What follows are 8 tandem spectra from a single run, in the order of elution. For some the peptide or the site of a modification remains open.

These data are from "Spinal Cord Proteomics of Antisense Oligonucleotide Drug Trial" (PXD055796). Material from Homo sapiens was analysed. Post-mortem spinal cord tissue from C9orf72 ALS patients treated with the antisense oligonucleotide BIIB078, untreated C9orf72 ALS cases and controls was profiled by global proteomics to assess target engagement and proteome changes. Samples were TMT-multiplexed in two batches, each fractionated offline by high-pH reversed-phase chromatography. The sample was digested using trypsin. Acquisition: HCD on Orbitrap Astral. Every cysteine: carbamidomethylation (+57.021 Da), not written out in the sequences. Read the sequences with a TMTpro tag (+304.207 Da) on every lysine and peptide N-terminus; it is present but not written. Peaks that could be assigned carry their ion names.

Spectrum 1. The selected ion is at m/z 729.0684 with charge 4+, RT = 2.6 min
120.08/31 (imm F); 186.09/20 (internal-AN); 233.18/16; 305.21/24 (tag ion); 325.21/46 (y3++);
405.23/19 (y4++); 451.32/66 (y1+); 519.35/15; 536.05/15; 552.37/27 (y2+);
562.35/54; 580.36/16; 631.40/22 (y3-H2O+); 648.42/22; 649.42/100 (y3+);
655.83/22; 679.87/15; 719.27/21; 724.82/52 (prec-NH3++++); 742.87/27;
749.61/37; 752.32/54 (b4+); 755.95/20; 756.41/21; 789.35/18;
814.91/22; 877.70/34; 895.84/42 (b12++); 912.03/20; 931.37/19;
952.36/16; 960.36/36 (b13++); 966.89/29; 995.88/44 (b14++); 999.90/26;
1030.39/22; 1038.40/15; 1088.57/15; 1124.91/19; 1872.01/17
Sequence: CDGDFDCEDRTDEANCPTK, probability 90%
Chemical formula: C104[13C]14H183N29[15N]4O46S3
Theoretical neutral mass: 2912.2508 Da

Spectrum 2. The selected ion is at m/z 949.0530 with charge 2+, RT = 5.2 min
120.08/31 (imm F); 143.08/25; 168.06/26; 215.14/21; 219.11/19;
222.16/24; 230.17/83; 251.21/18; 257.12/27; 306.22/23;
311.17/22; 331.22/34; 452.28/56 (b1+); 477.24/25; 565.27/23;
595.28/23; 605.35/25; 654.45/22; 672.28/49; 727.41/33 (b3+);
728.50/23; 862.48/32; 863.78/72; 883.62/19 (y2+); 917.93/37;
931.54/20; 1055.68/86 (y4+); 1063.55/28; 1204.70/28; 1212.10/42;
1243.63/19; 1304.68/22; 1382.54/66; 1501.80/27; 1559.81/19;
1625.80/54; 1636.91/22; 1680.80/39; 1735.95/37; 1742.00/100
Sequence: FQFDGDKK, probability 95%
Chemical formula: C69[13C]21H140N14[15N]6O23
Theoretical neutral mass: 1896.0927 Da

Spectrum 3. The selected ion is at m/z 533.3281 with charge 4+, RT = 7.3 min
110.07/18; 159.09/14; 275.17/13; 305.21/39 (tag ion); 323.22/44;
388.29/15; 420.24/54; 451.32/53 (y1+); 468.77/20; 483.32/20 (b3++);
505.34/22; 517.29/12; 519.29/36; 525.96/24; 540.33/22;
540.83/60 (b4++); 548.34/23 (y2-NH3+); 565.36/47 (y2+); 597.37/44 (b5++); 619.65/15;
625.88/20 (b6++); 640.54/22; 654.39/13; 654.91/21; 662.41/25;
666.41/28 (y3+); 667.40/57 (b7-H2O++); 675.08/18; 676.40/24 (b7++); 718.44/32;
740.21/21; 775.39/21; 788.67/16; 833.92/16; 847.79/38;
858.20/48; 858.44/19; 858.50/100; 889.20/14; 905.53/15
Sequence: LKDDLGTITNK, probability 99%
Chemical formula: C76[13C]21H167N17[15N]6O28
Theoretical neutral mass: 2129.2878 Da

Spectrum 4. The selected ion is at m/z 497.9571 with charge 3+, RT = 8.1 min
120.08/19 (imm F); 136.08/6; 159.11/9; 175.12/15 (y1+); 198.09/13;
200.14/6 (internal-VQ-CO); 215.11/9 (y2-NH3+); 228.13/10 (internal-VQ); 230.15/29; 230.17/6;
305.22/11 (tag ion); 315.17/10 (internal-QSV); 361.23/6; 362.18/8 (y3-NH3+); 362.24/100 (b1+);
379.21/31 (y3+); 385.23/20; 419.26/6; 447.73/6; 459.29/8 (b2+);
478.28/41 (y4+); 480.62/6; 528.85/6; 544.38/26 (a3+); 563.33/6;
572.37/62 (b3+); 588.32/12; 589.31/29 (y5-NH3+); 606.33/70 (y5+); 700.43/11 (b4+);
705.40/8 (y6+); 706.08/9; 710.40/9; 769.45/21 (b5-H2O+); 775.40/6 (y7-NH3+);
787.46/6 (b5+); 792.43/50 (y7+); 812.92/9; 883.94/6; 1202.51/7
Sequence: GPLQSVQVFGR, probability 99%
Chemical formula: C61[13C]7H111N17[15N]2O18
Theoretical neutral mass: 1490.8530 Da

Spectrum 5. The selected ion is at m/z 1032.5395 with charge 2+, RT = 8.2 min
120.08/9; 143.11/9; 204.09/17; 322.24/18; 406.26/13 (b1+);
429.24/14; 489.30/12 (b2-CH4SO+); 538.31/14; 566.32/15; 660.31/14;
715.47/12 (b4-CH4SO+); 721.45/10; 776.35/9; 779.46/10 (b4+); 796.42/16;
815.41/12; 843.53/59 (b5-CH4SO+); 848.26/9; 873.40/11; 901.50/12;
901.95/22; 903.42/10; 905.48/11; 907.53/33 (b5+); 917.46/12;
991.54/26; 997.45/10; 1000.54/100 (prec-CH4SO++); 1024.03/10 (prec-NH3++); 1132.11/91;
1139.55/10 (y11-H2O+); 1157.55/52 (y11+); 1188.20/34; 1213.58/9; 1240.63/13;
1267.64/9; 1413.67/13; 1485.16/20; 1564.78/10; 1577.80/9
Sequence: TM[+15.9949]LLQPAGSLGSYSYR, probability 60%

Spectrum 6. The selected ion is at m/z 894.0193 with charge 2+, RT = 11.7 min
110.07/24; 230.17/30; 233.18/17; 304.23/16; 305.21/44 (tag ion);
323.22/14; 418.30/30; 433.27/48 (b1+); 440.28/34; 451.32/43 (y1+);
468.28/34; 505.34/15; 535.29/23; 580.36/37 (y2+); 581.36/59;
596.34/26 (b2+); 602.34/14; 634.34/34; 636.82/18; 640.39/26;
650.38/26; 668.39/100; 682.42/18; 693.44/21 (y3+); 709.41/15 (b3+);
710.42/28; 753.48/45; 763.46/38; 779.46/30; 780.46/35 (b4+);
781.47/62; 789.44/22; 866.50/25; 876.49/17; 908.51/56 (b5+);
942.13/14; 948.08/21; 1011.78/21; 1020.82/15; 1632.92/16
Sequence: QYLAQWLEK, probability 99%
Chemical formula: C72[13C]14H133N15[15N]4O21
Theoretical neutral mass: 1786.0275 Da

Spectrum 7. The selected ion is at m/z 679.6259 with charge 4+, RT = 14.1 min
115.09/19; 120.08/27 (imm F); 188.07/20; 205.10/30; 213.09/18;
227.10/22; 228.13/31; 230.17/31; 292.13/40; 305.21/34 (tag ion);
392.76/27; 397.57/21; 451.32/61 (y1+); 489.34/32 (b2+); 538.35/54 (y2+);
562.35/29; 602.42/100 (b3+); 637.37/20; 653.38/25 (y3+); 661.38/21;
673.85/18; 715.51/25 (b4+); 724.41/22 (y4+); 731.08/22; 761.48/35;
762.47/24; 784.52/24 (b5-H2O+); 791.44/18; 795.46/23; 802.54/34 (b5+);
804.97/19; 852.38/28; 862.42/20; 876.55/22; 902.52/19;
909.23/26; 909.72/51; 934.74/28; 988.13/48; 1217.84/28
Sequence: AIILSINLCSPEFTQADSK, probability 90%
Chemical formula: C108[13C]14H201N25[15N]4O37S
Theoretical neutral mass: 2714.4810 Da

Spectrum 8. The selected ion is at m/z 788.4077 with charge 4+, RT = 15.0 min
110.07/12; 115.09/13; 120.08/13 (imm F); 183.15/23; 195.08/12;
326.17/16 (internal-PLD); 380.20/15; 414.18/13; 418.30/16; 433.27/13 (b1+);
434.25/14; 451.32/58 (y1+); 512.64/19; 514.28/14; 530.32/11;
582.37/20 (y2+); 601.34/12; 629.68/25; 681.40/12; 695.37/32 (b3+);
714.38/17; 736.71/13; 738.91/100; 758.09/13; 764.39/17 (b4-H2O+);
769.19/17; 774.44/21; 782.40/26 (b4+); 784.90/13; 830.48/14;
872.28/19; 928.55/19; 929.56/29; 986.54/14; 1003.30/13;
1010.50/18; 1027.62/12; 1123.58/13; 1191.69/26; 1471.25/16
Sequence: QFDSPM[+15.9949]PSPFQGGSFTLPLDVMK, probability 30%; QFDSPMPSPFQGGSFTLPLDVM[+15.9949]K, probability 30%
The peaks do not settle the modification site.